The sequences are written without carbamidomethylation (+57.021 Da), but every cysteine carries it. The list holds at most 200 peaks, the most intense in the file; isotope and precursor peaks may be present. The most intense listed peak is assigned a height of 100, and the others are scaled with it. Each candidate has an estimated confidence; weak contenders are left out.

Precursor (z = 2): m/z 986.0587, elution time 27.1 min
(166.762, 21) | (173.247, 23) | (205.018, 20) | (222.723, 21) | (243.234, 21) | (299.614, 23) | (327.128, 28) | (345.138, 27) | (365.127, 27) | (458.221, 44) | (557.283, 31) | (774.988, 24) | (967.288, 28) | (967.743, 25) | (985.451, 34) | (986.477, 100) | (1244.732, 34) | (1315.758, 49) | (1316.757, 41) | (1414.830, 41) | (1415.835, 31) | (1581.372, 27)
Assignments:
* 327.13 = b3-H2O
* 345.14 = b3
* 458.22 = b4
* 557.28 = b5
* 1244.73 = y12
* 1315.76 = y13
* 1316.76 = y13 iso1
* 1414.83 = y14
* 1415.84 = y14 iso1
Leading candidate: QTDLVVAAANTGKTVNLKK (strong)
Modifications: none
Elemental formula: C85H151N25O28
Backbone bonds with an ion: 5 of 18
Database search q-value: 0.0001
Species: Flavobacterium johnsoniae
Neutral mass: 1970.103 Da
Stretches of unproven order: Q1-D3, A8-K19

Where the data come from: Sample source (organism): Flavobacterium johnsoniae UW101. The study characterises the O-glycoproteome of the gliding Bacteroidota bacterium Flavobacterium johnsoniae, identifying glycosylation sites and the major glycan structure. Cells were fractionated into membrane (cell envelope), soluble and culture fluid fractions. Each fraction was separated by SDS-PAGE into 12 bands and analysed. Sample conditions: strain: UW101; material: soluble fraction; extract: SDS-PAGE gel bands, trypsin digest. Protease used: trypsin. The mass spectrometer was Orbitrap Fusion Lumos.